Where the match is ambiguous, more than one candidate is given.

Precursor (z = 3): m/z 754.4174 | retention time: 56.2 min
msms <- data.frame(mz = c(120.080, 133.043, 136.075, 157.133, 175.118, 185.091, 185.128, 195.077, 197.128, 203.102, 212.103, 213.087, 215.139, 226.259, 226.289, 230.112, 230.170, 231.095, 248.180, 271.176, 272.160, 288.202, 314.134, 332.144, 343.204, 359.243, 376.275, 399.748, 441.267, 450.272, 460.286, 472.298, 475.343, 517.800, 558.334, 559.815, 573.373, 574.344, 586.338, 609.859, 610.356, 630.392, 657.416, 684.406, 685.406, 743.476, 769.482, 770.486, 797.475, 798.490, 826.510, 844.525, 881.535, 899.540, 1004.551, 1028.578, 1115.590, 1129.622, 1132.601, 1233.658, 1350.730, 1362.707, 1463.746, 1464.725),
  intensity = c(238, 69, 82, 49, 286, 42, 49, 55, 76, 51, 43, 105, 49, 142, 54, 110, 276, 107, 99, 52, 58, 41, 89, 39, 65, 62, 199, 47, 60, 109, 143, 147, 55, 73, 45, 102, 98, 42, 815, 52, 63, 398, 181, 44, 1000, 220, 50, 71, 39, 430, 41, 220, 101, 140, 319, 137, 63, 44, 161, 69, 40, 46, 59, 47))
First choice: (tmt)-ELNVITETQC(cam)TLGLTALR (firm)
Modifications: a TMT 6/10/11-plex tag on the N-terminus and carbamidomethylation on C10; Molecular formula: C94[13C]4H170N25[15N]O32S; Calculated monoisotopic mass: 2260.2300 Da; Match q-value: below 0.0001; Protein match: PHD finger protein 10 (PHF10, Q8WUB8); Position in protein: 125-142; Protein's organism: Homo sapiens
Labelled peaks: 133.043: imm C(cam), 157.133: AL-CO internal, 175.118: y(1), 185.128: AL internal, 197.128: IT-H2O internal, 203.102: TE-CO internal, 212.103: TQ-H2O internal, 213.087: TE-H2O internal, 215.139: IT internal, 230.112: TQ internal, 230.170: cleaved tag, 231.095: TE internal, 271.176: y(2)-NH3, 272.160: TLG internal, 288.202: y(2), 314.134: TET-H2O internal, 332.144: TET internal, 359.243: y(3), 460.286: y(4), 472.298: b(2), 573.373: y(5), 586.338: b(3), 630.392: y(6), 657.416: a(4), 685.406: b(4), 743.476: y(7), 798.490: b(5), 826.510: y(8)-H2O, 844.525: y(8), 881.535: b(6)-H2O, 899.540: b(6), 1004.551: y(9), 1028.578: b(7), 1115.590: y(10)-NH3, 1129.622: b(8), 1132.601: y(10), 1233.658: y(11), 1362.707: y(12), 1463.746: y(13)

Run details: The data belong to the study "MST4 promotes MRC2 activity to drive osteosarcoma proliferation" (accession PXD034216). The sample was taken from Homo sapiens. Recorded for this sample: strain: SaOS-2; material: osteosarcoma cells; tmt mix: MST4 overexpression and empty vector control, three replicates each. The sample was digested using trypsin. Instrument: Orbitrap Fusion (fragmentation by HCD).